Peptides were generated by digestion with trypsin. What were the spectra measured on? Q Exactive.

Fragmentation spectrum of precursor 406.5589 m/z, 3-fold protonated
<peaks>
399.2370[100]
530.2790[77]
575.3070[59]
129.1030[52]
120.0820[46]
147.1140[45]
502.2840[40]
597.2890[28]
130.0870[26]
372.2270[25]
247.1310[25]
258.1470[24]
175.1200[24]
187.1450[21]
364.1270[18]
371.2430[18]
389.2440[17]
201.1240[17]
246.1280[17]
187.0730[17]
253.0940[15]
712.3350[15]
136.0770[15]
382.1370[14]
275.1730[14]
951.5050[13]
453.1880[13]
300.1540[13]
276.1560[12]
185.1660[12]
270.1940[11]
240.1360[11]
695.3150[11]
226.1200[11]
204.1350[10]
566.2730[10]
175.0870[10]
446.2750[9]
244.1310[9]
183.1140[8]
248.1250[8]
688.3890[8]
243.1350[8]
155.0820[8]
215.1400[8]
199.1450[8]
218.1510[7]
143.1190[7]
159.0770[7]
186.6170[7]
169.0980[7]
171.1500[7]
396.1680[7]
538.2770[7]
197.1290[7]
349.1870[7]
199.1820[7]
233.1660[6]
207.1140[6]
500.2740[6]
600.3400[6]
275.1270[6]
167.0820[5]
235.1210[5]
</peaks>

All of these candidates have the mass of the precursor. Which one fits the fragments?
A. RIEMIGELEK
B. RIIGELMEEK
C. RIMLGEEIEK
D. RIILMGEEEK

Best fit: A
In terms of matched b and y ions, the counts are 8 for A, 3 for B, 5 for C and 3 for D.

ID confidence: 0.99
Explained peaks: 147.1140 (y1), 276.1560 (y2), 389.2440 (y3), 575.3070 (y5), 688.3890 (y6), 270.1940 (b2), 399.2370 (b3), 530.2790 (b4), 129.1030 (y1-18), 130.0870 (y1-17), 258.1470 (y2-18), 500.2740 (y4-18), 371.2430 (a3), 502.2840 (a4)